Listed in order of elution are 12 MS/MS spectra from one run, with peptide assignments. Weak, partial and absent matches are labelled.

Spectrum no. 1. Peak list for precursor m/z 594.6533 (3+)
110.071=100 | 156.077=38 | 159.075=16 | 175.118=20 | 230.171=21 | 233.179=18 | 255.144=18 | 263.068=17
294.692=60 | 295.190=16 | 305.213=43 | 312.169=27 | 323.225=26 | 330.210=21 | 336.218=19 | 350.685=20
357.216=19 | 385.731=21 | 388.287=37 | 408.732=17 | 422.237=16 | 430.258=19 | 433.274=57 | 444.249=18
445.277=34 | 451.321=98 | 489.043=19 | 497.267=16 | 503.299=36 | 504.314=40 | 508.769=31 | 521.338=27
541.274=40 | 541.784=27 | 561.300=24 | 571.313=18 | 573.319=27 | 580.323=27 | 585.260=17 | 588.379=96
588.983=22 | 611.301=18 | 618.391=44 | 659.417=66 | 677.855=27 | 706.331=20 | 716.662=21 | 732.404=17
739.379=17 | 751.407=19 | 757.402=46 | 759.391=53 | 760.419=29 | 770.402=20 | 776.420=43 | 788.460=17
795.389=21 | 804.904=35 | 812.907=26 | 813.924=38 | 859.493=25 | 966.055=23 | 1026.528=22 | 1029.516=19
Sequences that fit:
- [+304.2071]-Q[+0.9840]ARDM[+15.9949]AEAHK[+304.2071] (probable)
Peak annotations: 451.32 is y1, 588.38 is y2, 294.69 is y2(2+), 659.42 is y3, 330.21 is y3(2+), 788.46 is y4, 859.49 is y5, 430.26 is y5(2+), 776.42 is b4, 385.73 is y4-H2O(2+), 759.39 is b4-NH3, 573.32 is precursor-CH4SO(3+), 588.98 is precursor-NH3(3+), 110.07 is immonium H, 305.21 is tag ion

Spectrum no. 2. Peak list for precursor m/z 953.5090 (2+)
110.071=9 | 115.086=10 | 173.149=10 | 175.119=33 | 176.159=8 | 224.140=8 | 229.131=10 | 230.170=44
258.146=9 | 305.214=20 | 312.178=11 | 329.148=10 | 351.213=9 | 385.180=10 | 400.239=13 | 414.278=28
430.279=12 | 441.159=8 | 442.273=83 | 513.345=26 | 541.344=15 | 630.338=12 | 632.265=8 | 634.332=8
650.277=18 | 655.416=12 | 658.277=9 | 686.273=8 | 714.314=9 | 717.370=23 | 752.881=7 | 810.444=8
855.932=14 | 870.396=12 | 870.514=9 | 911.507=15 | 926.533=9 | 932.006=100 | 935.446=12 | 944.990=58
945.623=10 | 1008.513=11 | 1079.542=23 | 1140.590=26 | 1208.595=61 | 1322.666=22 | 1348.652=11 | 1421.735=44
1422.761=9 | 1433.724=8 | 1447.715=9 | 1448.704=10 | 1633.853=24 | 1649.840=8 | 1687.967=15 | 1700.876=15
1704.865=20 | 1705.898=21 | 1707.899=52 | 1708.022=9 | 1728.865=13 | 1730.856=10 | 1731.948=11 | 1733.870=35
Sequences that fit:
- [+304.2071]-HVR[+0.9840]EAASYQEALAR (probable)
Peak annotations: 175.12 is y1, 430.28 is y4, 1008.51 is y9, 1079.54 is y10, 1208.60 is y11, 442.27 is b1, 541.34 is b2, 229.13 is y2-NH3, 1348.65 is y12-NH3, 1447.72 is y13-NH3, 810.44 is b4-NH3, 414.28 is a1, 513.35 is a2, 944.99 is precursor-NH3(2+), 329.15 is QEA internal, 110.07 is immonium H, 305.21 is tag ion

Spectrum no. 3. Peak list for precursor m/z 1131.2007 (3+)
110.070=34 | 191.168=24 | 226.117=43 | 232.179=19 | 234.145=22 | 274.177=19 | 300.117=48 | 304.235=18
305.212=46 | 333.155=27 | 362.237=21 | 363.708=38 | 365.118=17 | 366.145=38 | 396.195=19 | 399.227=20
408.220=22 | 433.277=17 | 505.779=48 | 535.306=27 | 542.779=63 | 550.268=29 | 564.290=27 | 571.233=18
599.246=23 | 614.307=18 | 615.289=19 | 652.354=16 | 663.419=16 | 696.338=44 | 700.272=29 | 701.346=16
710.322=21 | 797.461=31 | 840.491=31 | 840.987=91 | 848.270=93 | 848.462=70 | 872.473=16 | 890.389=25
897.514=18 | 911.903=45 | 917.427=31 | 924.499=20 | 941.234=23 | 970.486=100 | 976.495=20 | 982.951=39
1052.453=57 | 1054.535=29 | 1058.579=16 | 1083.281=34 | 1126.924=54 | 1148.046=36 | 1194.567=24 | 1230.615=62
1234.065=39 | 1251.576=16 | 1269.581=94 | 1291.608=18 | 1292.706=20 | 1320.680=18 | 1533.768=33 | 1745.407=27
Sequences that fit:
- [+304.2071]-GPP[+15.9949]GPAGAP[+15.9949]GPQGFQGNP[+15.9949]GEP[+15.9949]GEP[+15.9949]GVSGPMGPR (outside chance)
Peak annotations: 614.31 is y6, 701.35 is y7, 970.49 is y10, 550.27 is y11(2+), 1269.58 is y13, 1234.07 is y25(2+), 362.24 is b1, 797.46 is b6, 1320.68 is b12, 1251.58 is y13-H2O, 1292.71 is a12

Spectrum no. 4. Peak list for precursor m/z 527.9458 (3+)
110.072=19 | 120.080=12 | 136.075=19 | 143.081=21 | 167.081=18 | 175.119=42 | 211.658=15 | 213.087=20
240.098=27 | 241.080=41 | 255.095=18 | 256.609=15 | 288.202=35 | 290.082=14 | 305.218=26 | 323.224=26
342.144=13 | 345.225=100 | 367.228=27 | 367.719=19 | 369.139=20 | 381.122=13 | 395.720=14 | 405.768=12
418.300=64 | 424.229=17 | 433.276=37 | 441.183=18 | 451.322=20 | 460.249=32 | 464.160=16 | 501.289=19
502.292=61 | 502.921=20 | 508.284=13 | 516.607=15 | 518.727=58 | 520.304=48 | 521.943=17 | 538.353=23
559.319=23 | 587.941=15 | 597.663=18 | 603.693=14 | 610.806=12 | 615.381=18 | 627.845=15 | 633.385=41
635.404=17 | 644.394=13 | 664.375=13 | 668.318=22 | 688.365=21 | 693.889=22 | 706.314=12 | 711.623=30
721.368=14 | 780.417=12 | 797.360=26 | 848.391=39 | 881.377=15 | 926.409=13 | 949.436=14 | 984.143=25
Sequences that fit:
- [+304.2071]-QSLTC[+57.0215]EVDGLR (secure)
Peak annotations: 175.12 is y1, 288.20 is y2, 345.23 is y3, 460.25 is y4, 559.32 is y5, 688.37 is y6, 848.39 is y7, 949.44 is y8, 433.28 is b1, 520.30 is b2, 633.39 is b3, 502.29 is b2-H2O, 615.38 is b3-H2O, 521.94 is precursor-H2O(3+)

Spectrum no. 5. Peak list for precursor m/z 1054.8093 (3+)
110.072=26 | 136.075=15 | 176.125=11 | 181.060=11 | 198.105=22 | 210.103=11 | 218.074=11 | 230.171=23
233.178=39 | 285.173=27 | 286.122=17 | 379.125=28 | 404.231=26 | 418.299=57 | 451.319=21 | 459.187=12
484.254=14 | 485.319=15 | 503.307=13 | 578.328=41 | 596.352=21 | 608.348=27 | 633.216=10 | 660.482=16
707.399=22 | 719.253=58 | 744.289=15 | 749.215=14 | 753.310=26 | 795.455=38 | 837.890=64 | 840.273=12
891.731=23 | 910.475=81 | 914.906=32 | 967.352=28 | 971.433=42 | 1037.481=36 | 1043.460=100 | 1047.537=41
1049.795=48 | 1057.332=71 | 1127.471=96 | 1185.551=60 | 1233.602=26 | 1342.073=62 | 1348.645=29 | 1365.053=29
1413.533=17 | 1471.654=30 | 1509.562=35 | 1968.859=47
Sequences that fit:
- [+304.2071]-LC[+57.0215]GAC[+57.0215]GNFDGDQTNDWHDSQEK[+304.2071] (probable)
Peak annotations: 451.32 is y1, 795.46 is y4, 910.48 is y5, 1047.54 is y6, 1233.60 is y7, 1348.65 is y8, 418.30 is b1, 578.33 is b2, 1037.48 is b7, 837.89 is y11-NH3(2+), 110.07 is immonium H

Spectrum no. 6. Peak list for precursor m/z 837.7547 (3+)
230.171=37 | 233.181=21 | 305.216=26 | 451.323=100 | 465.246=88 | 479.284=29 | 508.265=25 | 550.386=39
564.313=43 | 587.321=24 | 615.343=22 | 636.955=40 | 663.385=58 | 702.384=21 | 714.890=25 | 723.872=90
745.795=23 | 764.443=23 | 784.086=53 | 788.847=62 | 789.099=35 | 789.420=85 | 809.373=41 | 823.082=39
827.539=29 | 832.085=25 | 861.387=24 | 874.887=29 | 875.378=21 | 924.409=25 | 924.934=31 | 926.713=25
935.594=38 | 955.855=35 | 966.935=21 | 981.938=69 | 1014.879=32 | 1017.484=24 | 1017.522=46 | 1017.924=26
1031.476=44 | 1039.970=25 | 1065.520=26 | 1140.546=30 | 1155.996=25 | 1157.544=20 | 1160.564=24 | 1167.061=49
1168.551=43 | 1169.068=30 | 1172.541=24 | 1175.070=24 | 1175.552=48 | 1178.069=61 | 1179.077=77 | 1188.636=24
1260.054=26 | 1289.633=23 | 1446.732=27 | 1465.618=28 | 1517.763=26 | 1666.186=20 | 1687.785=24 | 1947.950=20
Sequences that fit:
- [+304.2071]-C[+57.0215]VVTGEDGSESEATVNVK[+304.2071] and a sodium ion in place of a proton (+21.982 Da), position not fixed by the fragments (probable)
Peak annotations: 451.32 is y1, 550.39 is y2, 935.59 is y6, 587.32 is y8(2+), 1446.73 is y11, 723.87 is y11(2+), 924.93 is y15(2+), 1947.95 is y16, 465.25 is b1, 564.31 is b2, 663.39 is b3, 764.44 is b4, 1065.52 is b7, 832.09 is precursor-NH3(3+), 305.22 is tag ion

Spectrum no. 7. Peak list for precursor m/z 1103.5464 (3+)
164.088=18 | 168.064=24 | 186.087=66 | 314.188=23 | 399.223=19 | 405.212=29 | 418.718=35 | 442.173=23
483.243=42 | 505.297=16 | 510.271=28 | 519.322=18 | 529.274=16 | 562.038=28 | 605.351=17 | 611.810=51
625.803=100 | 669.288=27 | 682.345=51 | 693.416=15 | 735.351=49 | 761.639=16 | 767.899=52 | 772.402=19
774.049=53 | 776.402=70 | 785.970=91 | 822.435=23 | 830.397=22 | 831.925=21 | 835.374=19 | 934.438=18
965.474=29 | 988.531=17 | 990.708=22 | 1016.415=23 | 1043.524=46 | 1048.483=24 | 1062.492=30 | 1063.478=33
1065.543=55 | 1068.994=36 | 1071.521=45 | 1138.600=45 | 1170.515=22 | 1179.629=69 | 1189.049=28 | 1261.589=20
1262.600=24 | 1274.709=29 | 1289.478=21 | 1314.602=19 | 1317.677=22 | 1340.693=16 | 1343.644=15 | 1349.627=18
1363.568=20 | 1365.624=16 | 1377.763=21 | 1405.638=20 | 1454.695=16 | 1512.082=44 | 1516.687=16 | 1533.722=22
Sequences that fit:
- [+304.2071]-HHQEEVGELLGQ[+0.9840]IQGSGAAQAQMQAETR (outside chance)
Peak annotations: 405.21 is y3, 735.35 is y6, 934.44 is y8, 1062.49 is y9, 1261.59 is y12, 1405.64 is y14, 1533.72 is y15, 418.72 is b4(2+), 965.47 is b5, 483.24 is b5(2+), 625.80 is b8(2+), 682.35 is b9(2+), 831.93 is b12(2+), 1516.69 is y15-NH3, 399.22 is VGEL internal, 1262.60 is y12 isotope

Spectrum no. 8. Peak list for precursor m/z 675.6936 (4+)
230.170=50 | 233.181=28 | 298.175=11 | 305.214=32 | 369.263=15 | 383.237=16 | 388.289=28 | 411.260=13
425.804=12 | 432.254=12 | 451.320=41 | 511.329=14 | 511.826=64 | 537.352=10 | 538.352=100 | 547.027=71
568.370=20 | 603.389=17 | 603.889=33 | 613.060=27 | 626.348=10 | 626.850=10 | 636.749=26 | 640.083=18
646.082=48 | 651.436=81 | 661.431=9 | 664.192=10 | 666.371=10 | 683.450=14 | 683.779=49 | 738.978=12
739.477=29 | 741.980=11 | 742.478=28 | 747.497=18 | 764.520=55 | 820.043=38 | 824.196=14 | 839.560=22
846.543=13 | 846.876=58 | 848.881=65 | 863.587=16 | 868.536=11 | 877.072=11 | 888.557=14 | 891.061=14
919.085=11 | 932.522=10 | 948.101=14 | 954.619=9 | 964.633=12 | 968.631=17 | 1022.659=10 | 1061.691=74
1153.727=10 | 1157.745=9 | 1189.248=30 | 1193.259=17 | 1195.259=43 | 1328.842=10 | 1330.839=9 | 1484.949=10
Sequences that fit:
- [+304.2071]-K[+304.2071]LGN[+0.9840]LAK[+304.2071]PTVIISK[+304.2071] (secure)
Peak annotations: 451.32 is y1, 538.35 is y2, 651.44 is y3, 764.52 is y4, 863.59 is y5, 964.63 is y6, 1061.69 is y7, 747.50 is y8(2+), 839.56 is y10(2+), 369.26 is b1(2+), 425.80 is b2(2+), 1022.66 is b4, 511.83 is b4(2+), 568.37 is b5(2+), 603.89 is b6(2+), 820.04 is b7(2+), 547.03 is b7(3+), 919.09 is b9(2+), 613.06 is b9(3+), 968.63 is b10(2+), 646.08 is b10(3+), 683.78 is b11(3+), 738.98 is y8-NH3(2+), 888.56 is y11-NH3(2+), 298.18 is PTV internal, 411.26 is PTVI internal, 305.21 is tag ion

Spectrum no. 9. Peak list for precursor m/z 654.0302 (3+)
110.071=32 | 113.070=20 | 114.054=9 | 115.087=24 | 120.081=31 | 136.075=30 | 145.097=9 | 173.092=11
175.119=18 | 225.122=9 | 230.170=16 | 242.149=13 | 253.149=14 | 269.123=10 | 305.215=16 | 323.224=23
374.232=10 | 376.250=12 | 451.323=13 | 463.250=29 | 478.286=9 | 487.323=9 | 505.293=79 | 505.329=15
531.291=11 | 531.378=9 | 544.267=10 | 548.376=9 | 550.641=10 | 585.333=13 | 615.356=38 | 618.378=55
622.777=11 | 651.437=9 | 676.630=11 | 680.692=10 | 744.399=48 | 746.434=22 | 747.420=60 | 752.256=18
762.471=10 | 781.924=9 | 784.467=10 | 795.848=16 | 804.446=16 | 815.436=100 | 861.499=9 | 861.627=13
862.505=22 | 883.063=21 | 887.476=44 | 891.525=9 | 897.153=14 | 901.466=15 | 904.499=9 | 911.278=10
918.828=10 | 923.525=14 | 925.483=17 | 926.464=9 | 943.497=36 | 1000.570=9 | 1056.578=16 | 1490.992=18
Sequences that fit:
- [+304.2071]-AELERLQAEAQQLR selected as M+1 (probable)
- [+304.2071]-AELERLQ[+0.9840]AEAQQLR (outside chance)
The 1 Da shift has two readings: isotope or deamidation.
Peak annotations under the best match: 175.12 is y1, 615.36 is y5, 744.40 is y6, 815.44 is y7, 943.50 is y8, 1056.58 is y9, 376.25 is b1, 505.29 is b2, 618.38 is b3, 747.42 is b4, 925.48 is y8-H2O, 926.46 is y8-NH3, 463.25 is y8-H2O(2+), 242.15 is LQ internal, 305.22 is tag ion

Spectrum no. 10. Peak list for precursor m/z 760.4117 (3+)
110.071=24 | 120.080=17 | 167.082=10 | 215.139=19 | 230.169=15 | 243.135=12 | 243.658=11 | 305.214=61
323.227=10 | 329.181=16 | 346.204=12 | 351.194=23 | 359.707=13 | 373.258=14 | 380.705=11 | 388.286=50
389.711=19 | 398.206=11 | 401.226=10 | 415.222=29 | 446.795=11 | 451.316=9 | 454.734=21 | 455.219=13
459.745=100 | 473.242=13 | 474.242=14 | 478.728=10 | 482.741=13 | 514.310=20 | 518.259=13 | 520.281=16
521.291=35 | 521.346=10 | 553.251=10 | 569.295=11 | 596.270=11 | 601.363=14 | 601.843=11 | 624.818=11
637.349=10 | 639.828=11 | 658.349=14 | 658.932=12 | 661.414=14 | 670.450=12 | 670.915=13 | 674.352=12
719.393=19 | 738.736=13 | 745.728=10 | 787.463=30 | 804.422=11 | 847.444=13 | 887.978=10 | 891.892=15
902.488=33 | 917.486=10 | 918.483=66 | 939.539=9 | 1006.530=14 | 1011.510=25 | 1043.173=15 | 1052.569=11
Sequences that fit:
- [+304.2071]-SEPTQALELTEDD[-18.0106]IK[+304.2071] (outside chance)
Peak annotations: 451.32 is y1, 661.41 is y3, 1006.53 is y6, 521.29 is b2, 719.39 is b4, 847.44 is b5, 918.48 is b6, 305.21 is tag ion

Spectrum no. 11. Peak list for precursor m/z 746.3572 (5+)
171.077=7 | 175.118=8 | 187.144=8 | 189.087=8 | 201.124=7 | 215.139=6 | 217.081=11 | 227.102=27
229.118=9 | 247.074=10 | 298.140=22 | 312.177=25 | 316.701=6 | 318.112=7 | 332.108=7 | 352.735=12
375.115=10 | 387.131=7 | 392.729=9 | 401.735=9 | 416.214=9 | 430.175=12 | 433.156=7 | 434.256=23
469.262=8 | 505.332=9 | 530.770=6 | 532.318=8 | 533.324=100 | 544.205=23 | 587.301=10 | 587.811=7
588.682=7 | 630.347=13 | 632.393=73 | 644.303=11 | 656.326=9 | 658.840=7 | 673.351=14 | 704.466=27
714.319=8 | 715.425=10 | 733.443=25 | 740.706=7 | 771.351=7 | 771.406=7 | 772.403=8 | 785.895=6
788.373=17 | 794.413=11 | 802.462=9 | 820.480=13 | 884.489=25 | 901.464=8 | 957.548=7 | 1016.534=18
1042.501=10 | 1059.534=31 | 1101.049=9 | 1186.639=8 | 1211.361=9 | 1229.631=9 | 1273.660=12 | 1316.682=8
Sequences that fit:
- [+304.2071]-EVVTSEDGSDC[+57.0215]PEAMDLGTLSGIGTLDGFRHR selected as M+2 (uncertain)
Peak annotations: 175.12 is y1, 312.18 is y2, 434.26 is b1, 533.32 is b2, 632.39 is b3, 733.44 is b4, 715.43 is b4-H2O, 802.46 is b5-H2O, 505.33 is a2, 298.14 is PEA internal, 318.11 is AMD internal, 332.11 is SED internal, 375.12 is DGSD internal, 387.13 is C[+57.0215]PE internal, 433.16 is TSED internal, 544.21 is PEAMD internal

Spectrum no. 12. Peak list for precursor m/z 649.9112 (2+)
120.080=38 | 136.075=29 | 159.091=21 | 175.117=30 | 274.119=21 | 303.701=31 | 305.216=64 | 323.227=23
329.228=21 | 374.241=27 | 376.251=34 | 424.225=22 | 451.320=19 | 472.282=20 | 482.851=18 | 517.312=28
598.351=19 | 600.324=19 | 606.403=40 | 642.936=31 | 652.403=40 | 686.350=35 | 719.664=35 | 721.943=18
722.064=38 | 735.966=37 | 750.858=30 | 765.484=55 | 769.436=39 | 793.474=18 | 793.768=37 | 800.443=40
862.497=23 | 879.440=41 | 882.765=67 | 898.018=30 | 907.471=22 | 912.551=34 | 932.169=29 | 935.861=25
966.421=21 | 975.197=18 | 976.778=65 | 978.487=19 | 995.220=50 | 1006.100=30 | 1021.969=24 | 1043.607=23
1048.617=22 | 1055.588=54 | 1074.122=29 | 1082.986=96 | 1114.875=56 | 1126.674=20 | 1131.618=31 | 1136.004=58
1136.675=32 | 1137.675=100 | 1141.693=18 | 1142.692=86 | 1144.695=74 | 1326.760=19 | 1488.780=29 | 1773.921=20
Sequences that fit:
- [+304.2071]-AIYLFLVR (favoured)
Peak annotations: 175.12 is y1, 376.25 is b1, 652.40 is b3, 765.48 is b4, 912.55 is b5, 517.31 is y4-NH3, 120.08 is immonium F, 136.08 is immonium Y, 305.22 is tag ion

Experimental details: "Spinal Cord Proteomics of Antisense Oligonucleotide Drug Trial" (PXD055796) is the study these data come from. The sample was obtained from Homo sapiens. Conditions of this sample: run type: fraction series; material: spinal cord tissue; extract: high-pH reversed-phase peptide fraction; fraction: 54. Peptides were produced with trypsin as the protease. Mass spectrometer: Orbitrap Astral. Fragmentation method: HCD.